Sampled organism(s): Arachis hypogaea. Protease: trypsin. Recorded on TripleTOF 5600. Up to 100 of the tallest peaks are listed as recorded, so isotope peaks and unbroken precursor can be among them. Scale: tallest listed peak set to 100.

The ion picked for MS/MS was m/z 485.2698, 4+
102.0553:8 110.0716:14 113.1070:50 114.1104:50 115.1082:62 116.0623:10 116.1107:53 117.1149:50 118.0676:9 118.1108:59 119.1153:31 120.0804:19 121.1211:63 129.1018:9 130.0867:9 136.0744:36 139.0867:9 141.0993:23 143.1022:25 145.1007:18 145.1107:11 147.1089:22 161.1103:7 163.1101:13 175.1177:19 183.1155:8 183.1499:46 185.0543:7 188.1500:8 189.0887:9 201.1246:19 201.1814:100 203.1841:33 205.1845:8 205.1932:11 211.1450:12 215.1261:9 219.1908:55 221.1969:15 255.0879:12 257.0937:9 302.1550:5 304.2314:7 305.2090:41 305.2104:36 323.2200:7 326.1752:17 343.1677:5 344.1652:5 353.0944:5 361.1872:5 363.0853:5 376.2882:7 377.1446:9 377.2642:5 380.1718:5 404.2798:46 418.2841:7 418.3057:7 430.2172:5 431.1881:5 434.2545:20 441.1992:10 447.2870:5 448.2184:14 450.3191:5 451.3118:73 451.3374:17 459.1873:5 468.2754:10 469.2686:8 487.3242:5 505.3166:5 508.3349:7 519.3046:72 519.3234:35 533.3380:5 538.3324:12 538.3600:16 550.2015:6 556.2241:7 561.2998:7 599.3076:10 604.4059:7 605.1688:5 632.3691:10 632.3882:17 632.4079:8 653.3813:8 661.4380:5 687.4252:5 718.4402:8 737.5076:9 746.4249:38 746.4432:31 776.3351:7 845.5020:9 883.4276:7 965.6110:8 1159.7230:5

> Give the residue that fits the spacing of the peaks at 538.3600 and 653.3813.
Difference 115.0213, in line with asparagine (N) with deamidation (residue mass 115.0269).

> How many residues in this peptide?
Peptide length = 12 residues.

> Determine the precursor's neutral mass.
Neutral mass = 4 × (m/z − 1.00728) = 1937.050 Da.

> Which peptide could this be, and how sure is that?
1. [+304.2054]-VDLNVPLDDN[+0.9840]SK[+304.2054] (good, 90%)

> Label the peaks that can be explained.
* 113.1070 = reporter
* 114.1104 = reporter
* 115.1082 = reporter
* 116.1107 = reporter
* 117.1149 = reporter
* 118.1108 = reporter
* 119.1153 = reporter
* 121.1211 = reporter
* 305.2104 = whole tag
* 376.2882 = a1
* 404.2798 = b1
* 441.1992 = int PLDD
* 451.3118 = y1
* 519.3046 = b2
* 538.3600 = y2
* 556.2241 = int PLDDN[+0.9840]
* 604.4059 = a3
* 632.3882 = b3
* 653.3813 = y3
* 718.4402 = a4
* 746.4432 = b4
* 845.5020 = b5
* 883.4276 = y5

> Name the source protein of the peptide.
Phosphoglycerate kinase (Ahy_B08g090732, A0A444Y0J8), residues 24 to 35 (not unique: other genes encoding it, 1).

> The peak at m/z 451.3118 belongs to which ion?
m/z 451.3118 is identified as y1, representing the last residue (K), charge 1+.